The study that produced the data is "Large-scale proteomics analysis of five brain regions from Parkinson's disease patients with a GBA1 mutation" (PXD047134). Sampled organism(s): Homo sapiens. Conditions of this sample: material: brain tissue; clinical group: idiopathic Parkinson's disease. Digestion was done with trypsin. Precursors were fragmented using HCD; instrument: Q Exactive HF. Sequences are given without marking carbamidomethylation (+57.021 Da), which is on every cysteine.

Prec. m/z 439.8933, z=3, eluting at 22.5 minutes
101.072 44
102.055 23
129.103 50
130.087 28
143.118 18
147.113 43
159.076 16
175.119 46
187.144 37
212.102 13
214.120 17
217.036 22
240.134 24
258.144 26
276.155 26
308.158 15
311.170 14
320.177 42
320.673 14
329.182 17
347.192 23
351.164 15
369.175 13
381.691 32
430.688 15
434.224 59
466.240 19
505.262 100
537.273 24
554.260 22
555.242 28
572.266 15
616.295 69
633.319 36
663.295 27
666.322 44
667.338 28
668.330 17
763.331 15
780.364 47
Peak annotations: a1 = 101.072, imm E = 102.055, y1-H2O = 129.103, y1-NH3 = 130.087, y1 = 147.113, internal-AS = 159.076, b2-NH3 = 240.134, y2-H2O = 258.144, y2 = 276.155, y6-H2O²⁺ = 308.158, y3-H2O = 329.182, y3 = 347.192, b3-NH3 = 369.175, y4 = 434.224, y5 = 505.262, b5-H2O = 554.260, b5-NH3 = 555.242, b5 = 572.266, y6-NH3 = 616.295, y6 = 633.319, b6-H2O = 667.338, b6-NH3 = 668.330
Candidate sequences:
  QKEEGLQASAEK [0.99]
Modifications: none; Elemental formula: C54H92N16O22; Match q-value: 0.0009; Protein's organism: Homo sapiens; Precursor neutral mass: 1316.658 Da; Residues whose order the peaks leave open: Q1-G5